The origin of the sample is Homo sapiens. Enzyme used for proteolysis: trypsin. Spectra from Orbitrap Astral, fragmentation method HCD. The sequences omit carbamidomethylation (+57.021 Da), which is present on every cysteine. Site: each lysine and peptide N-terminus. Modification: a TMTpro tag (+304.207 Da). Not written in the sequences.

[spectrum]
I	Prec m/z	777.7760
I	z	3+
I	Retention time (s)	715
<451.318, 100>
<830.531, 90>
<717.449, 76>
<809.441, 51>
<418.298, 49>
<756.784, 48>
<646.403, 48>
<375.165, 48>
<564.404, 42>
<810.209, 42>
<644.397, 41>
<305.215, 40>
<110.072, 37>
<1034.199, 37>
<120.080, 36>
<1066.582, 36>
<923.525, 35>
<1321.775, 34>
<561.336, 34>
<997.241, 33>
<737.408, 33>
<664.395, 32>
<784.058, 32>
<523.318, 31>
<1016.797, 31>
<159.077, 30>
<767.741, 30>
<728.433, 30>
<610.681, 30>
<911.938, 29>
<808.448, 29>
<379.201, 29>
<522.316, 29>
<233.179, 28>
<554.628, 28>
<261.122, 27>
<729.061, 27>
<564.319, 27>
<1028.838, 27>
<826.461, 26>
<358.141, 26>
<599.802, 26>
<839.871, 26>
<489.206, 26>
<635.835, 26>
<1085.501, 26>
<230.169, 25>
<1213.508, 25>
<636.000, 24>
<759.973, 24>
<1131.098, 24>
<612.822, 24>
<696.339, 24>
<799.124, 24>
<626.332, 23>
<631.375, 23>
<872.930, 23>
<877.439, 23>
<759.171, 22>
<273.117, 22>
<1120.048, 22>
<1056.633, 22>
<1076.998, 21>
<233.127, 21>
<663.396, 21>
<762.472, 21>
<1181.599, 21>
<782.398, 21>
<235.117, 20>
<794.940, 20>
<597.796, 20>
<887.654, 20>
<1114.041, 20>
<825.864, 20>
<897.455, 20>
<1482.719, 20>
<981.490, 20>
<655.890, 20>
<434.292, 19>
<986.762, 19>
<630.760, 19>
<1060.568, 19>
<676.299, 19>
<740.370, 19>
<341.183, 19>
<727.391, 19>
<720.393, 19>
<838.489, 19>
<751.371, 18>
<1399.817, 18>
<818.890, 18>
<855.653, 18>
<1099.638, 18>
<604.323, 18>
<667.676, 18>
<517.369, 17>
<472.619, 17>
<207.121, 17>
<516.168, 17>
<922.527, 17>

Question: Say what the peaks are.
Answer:
y1+ 451.318
y3+ 727.391
y4+ 826.461
y7++ 564.319
b1+ 418.298
b2+ 517.369
b3+ 646.403
b4+ 717.449
b5+ 830.531
y1-NH3+ 434.292
y3-CH4SO+ 663.396
y4-CH4SO+ 762.472
y4-H2O+ 808.448
y4-NH3+ 809.441
y5-NH3+ 922.527
y8-NH3++ 612.822
int PYN 375.165
cleaved tag 305.215

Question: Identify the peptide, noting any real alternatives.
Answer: LVEALPYNTSLVEM[Oxidation]K, probability 99%